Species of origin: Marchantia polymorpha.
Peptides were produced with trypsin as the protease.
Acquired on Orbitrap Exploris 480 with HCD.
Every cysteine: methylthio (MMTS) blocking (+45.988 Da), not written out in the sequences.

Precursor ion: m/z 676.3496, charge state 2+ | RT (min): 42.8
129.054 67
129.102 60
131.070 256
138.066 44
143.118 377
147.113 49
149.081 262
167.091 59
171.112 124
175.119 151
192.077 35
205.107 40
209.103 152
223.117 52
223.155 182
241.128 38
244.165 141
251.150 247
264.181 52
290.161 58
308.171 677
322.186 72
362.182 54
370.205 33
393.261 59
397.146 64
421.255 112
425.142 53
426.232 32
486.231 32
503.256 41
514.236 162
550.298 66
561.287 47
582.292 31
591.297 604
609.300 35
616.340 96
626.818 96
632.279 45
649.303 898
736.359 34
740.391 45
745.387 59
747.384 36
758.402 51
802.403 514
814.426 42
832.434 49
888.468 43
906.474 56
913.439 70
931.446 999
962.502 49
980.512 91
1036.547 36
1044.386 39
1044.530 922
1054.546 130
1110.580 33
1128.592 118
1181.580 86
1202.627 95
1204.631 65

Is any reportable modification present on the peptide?
No.

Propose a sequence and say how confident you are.
VAHLEGELQAER
Estimated confidence: 0.99
Next best: -

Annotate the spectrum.
143.118  a2+
171.112  b2+
175.119  y1+
209.103  int(AH)
223.155  int(HL-CO)
251.150  int(HL)
290.161  b3-H2O+
308.171  b3+
322.186  int(AHL)
393.261  a4+
421.255  b4+
486.231  y4-NH3+
503.256  y4+
550.298  b5+
582.292  y10-H2O++
591.297  y10++
616.340  y5+
626.818  y11++
736.359  b7+
745.387  y6+
802.403  y7+
913.439  y8-H2O+
931.446  y8+
1044.530  y9+
1181.580  y10+

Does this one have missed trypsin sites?
Count: 0.